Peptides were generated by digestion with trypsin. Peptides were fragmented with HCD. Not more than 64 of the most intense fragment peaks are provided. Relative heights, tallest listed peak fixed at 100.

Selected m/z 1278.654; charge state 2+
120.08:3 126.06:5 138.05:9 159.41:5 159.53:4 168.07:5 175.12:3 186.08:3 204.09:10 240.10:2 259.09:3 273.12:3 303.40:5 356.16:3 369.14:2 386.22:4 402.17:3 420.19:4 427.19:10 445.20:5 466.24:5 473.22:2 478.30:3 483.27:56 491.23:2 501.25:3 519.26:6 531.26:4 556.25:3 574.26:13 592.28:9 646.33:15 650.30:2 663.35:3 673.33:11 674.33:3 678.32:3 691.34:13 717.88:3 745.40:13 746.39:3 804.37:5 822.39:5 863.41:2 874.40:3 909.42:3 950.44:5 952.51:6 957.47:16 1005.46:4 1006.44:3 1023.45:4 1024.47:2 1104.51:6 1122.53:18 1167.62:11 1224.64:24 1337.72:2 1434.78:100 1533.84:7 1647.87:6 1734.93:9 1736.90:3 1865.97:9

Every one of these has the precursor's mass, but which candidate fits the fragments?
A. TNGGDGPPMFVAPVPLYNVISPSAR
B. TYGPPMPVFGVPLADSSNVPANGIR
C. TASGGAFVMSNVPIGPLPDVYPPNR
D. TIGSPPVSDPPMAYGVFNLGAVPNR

Pick C, TASGGAFVMSNVPIGPLPDVYPPNR.

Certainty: very high
Peak labels: 120.08 imm. F | 175.12 y1 | 273.12 ASGG internal | 356.16 b5-H2O | 386.22 y3 | 427.19 b6-H2O | 445.20 b6 | 466.24 y4-NH3 | 478.30 PIGPL internal | 483.27 y4 | 574.26 b7-H2O | 592.28 b7 | 646.33 y5 | 663.35 a8 | 673.33 b8-H2O | 691.34 b8 | 717.88 y13++ | 745.40 y6 | 804.37 b9-H2O | 822.39 b9 | 909.42 b10 | 957.47 y8 | 1005.46 b11-H2O | 1006.44 b11-NH3 | 1023.45 b11 | 1104.51 b12-H2O | 1122.53 b12 | 1167.62 y10 | 1224.64 y11 | 1337.72 y12 | 1434.78 y13 | 1533.84 y14 | 1647.87 y15 | 1734.93 y16 | 1865.97 y17